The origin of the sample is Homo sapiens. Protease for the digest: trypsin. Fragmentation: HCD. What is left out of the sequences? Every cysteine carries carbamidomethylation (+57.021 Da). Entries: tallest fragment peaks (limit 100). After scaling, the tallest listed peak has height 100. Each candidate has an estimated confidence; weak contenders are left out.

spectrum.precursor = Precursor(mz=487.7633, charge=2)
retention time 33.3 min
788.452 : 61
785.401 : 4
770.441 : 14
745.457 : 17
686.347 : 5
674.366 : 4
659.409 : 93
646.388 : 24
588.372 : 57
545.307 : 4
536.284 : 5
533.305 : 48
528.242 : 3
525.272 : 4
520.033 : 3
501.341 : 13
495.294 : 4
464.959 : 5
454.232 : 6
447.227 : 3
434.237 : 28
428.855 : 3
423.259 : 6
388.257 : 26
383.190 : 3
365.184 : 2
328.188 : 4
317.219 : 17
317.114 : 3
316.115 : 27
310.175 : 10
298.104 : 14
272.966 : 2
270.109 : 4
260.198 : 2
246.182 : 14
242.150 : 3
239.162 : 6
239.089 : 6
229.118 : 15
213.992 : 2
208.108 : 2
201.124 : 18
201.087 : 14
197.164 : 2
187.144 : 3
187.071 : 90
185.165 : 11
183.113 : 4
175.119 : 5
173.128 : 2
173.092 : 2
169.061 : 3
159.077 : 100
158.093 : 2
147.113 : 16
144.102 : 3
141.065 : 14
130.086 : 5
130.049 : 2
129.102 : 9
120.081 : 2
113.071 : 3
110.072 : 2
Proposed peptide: DAEASLAAVK
Confidence: 0.99
Modified residues: none; Precursor error: +4.1 ppm; Protein: Ferry endosomal RAB5 effector complex subunit 3 (FERRY3, Q9NQ89); Location: 80-89; Taxon: Homo sapiens; Precursor neutral mass: 973.512 Da; Residues whose order the peaks leave open: D1-A2
Ion assignments:
129.102: y1-H2O+
130.086: y1-NH3+
147.113: y1+
159.077: a2+
169.061: b2-H2O+
173.092: internal AE-CO
173.128: internal SL-CO
183.113: internal SL-H2O
187.071: b2+
201.087: internal AE
201.124: internal SL
242.150: internal AAV
246.182: y2+
298.104: b3-H2O+
316.115: b3+
317.219: y3+
388.257: y4+
501.341: y5+
588.372: y6+
659.409: y7+
770.441: y8-H2O+
788.452: y8+